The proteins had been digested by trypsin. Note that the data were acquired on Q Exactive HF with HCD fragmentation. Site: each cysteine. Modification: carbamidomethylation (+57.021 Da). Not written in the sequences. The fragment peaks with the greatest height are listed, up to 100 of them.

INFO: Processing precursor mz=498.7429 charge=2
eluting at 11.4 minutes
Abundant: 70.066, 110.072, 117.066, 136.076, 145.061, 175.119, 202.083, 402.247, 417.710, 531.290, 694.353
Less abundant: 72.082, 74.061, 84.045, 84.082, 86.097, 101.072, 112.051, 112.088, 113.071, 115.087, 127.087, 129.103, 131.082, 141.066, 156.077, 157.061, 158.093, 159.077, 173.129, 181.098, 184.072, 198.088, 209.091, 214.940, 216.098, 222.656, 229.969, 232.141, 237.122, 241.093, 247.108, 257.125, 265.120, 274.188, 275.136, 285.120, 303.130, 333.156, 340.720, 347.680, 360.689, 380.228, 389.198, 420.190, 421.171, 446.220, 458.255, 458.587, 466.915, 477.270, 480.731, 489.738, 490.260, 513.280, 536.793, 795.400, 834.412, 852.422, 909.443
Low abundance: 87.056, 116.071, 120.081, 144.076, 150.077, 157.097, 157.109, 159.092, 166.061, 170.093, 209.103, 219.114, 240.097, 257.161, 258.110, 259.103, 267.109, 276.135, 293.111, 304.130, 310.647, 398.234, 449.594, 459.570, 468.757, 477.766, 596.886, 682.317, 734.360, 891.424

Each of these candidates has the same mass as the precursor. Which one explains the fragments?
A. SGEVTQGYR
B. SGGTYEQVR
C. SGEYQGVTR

It is B, SGGTYEQVR. Series b and y, matched ions: 4 for A, 12 for B and 4 for C.

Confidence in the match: 99%
Ion assignments:
| m/z | ion |
|---|---|
| 72.08 | V immonium |
| 74.06 | T immonium |
| 84.05 | E-18 immonium |
| 101.07 | Q immonium |
| 112.09 | R-17 immonium |
| 117.07 | a2 |
| 131.08 | int GT-28 |
| 136.08 | Y immonium |
| 141.07 | int GT-18 |
| 145.06 | b2 |
| 157.11 | y1-18 |
| 158.09 | y1-17 |
| 159.08 | int GT |
| 175.12 | y1 |
| 184.07 | b3-18 |
| 198.09 | int GGT-18 |
| 202.08 | b3 |
| 216.10 | int GGT |
| 237.12 | int TY-28 |
| 240.10 | int EQ-18 |
| 247.11 | int TY-18 |
| 257.16 | y2-17 |
| 258.11 | int EQ |
| 265.12 | int TY |
| 274.19 | y2 |
| 275.14 | a4 |
| 285.12 | b4-18 |
| 293.11 | int YE |
| 303.13 | b4 |
| 347.68 | y5^2 |
| 389.20 | y6-18^2 |
| 402.25 | y3 |
| 417.71 | y7-18^2 |
| 421.17 | int YEQ |
| 446.22 | y8-18^2 |
| 489.74 | parent-18^2 |
| 513.28 | y4-18 |
| 531.29 | y4 |
| 694.35 | y5 |
| 795.40 | y6 |
| 834.41 | y7-18 |
| 852.42 | y7 |
| 909.44 | y8 |